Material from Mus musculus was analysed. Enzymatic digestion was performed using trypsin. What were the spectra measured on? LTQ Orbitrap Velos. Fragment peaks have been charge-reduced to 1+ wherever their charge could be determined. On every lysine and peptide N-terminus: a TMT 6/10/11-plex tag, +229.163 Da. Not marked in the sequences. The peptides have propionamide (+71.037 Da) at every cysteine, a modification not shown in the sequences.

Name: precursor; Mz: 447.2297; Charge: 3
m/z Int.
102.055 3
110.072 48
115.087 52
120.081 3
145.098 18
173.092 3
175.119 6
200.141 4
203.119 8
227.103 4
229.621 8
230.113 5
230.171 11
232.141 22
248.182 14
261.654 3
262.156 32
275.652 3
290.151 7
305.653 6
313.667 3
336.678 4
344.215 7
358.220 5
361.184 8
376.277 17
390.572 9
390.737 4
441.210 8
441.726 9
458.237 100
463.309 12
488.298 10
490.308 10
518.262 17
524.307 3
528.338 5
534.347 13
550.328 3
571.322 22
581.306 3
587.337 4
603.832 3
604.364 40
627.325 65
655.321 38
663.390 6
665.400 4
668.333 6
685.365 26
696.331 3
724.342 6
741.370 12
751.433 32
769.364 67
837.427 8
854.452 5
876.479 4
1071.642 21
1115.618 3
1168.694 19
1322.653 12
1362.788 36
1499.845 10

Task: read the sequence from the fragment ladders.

The neutral mass is 1338.667 Da for the 3+ precursor at m/z 447.2297.

With water plus a proton (19.018) as the starting point, the y ladder from the C-terminus reads:
y1 175.119: +156.101 = R
y2 232.141: +57.022 = G
y3 361.184: +129.043 = E
y4 458.237: +97.053 = P
y5 571.322: +113.085 = L/I
y6 685.365: +114.043 = N
Taking the last y ion from MH+ leaves 654.31 = a gap (residues unknown)

Start at 1.007 (a proton) and follow the b series from the N-terminus:
b1 344.215: +343.208 = N with the terminal +229.16
b2 518.262: +174.047 = C(+71.04)
b3 655.321: +137.059 = H
b4 769.364: +114.043 = N

The assignment is NCHNLPEGR, and calculation gives its mass as 1338.667 Da. Telling L from I takes more than these masses.

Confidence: 99%
Matched peaks: 102.055 -> imm. E; 110.072 -> imm. H; 175.119 -> y1; 227.103 -> internal PE; 229.621 -> y4^2+; 230.171 -> tag ion; 232.141 -> y2; 344.215 -> b1; 361.184 -> y3; 441.210 -> y4-NH3; 441.726 -> b5^2+; 458.237 -> y4; 518.262 -> b2; 571.322 -> y5; 627.325 -> a3; 655.321 -> b3; 668.333 -> y6-NH3; 685.365 -> y6; 741.370 -> a4; 769.364 -> b4